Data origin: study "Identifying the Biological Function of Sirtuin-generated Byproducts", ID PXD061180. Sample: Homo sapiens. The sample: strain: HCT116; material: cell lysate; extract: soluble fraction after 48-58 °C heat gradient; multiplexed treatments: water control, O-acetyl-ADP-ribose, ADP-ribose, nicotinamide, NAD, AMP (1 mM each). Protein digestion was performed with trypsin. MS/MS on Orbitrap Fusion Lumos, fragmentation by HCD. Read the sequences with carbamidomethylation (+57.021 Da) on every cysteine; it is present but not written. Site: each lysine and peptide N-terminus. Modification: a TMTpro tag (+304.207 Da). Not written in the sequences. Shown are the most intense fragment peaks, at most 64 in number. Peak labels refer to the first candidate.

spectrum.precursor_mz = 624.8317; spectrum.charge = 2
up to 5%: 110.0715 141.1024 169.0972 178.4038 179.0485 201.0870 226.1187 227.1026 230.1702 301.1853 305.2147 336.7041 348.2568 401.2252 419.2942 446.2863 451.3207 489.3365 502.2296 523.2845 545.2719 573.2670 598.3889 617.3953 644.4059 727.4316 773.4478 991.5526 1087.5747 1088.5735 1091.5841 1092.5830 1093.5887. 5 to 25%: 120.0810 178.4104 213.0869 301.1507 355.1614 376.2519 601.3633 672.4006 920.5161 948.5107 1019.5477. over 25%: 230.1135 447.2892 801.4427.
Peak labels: 230.1135 [y2]; 301.1507 [y3]; 376.2519 [b1]; 447.2892 [b2]; 601.3633 [b4]; 672.4006 [b5]; 801.4427 [b6]; 948.5107 [b7]; 1019.5477 [b8]; 213.0869 [y2-NH3]; 348.2568 [a1]; 419.2942 [a2]; 644.4059 [a5]; 773.4478 [a6]; 920.5161 [a7]; 991.5526 [a8]; 141.1024 [internal-AP-CO]; 169.0972 [internal-AP]; 201.0870 [internal-AE]; 226.1187 [internal-APG]; 355.1614 [internal-PGAE]; 502.2296 [internal-PGAEF]; 573.2670 [internal-PGAEFA]; 120.0810 [imm. F]; 305.2147 [intact tag]
Best hit: AAPGAEFAPN (confidence 0.99)
Modifications: only the fixed ones | Formula: C50[13C]7H86N12[15N]2O17 | Precursor mass error: +1.4 ppm | Backbone bonds with an ion: 7 of 9 | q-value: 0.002 | From protein: Non-POU domain-containing octamer-binding protein (NONO, Q15233) | Species: Homo sapiens | Observed mass: 1247.649 Da | Peptide ends: one end was not made by the enzyme | Order not shown by the fragments: P3-G4, P9-N10